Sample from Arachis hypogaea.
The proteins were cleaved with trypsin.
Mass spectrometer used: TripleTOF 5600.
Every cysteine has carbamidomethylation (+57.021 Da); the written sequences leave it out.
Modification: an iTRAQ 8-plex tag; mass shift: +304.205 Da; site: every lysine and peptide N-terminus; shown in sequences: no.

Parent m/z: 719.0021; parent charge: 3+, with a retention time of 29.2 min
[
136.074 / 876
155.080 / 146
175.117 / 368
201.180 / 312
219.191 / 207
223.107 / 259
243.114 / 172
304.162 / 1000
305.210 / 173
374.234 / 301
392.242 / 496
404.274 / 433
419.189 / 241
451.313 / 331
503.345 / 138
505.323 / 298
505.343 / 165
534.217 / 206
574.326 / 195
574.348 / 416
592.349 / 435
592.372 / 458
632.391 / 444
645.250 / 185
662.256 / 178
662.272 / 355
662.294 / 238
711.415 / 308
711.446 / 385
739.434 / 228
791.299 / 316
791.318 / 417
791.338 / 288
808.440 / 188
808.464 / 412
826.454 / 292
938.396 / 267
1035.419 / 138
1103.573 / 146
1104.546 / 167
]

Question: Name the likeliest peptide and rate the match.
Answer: SLSFSYNNFEQDDER, 99%

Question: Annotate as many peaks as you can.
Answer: 304.162: y2 | 136.074: imm(Y) | 392.242: b1 | 592.372: b3 | 791.318: y6 | 574.348: b3-H2O | 175.117: y1 | 662.272: y5 | 505.323: b2 | 826.454: b5 | 938.396: y7 | 419.189: y3 | 739.434: b4 | 534.217: y4 | 808.440: b5-H2O | 645.250: y5-NH3 | 1103.573: b7 | 1035.419: y8-NH3

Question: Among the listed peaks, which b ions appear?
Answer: b1, b2, b3, b4, b5 and b7.